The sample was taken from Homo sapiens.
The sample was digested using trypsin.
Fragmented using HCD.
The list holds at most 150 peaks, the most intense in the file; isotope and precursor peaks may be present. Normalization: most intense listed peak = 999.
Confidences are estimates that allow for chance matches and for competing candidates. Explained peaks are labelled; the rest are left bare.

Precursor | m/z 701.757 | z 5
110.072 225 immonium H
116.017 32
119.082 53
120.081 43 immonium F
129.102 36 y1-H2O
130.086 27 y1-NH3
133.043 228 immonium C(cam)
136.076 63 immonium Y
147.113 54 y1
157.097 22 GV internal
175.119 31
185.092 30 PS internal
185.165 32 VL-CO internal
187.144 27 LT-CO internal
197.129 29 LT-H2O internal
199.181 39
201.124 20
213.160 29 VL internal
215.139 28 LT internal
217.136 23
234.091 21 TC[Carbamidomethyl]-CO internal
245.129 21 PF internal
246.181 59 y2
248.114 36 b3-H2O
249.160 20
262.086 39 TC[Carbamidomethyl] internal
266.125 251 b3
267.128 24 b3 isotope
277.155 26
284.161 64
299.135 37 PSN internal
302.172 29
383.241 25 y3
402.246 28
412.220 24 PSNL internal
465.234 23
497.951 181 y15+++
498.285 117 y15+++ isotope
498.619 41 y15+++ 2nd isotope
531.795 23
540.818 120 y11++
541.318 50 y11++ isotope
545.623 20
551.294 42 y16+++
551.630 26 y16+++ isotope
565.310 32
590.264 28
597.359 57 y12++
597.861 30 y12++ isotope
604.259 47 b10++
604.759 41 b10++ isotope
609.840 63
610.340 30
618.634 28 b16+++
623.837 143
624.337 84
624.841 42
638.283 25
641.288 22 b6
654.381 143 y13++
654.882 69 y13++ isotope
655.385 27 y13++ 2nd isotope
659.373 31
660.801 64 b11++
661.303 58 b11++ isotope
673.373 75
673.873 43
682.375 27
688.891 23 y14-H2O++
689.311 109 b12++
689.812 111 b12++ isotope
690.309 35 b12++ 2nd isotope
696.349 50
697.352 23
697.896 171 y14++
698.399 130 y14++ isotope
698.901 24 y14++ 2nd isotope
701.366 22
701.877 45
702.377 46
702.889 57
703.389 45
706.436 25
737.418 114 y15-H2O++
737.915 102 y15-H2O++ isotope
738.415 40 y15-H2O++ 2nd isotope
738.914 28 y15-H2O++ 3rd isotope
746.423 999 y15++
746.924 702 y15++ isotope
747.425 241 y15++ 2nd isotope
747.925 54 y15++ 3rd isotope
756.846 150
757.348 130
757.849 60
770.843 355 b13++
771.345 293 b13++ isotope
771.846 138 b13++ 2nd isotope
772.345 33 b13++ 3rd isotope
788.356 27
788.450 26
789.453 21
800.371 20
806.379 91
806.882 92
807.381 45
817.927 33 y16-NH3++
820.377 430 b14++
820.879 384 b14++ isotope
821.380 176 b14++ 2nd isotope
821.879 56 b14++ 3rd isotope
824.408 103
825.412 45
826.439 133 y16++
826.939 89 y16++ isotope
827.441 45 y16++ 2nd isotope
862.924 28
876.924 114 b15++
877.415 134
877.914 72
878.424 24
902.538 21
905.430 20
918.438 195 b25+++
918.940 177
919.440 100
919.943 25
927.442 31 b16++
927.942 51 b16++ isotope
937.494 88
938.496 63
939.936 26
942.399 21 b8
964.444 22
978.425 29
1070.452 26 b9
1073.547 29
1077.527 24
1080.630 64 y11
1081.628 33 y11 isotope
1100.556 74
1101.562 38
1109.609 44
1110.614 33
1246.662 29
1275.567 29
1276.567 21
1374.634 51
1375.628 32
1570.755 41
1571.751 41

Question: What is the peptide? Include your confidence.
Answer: AGHPFMWN[Deamidated]QHLGYVLTC[Carbamidomethyl]PSNLGTGLRGGVHVK
Confidence in the match: 85%
Next best: AGHPFMWNQ[Deamidated]HLGYVLTC[Carbamidomethyl]PSNLGTGLRGGVHVK - 10%
The doubt is over which residue is modified.

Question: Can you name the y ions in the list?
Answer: y1, y2, y3, y11, y12, y13, y14, y15 and y16.

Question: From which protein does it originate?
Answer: Creatine kinase M-type (CKM, P06732), residues 267 to 298.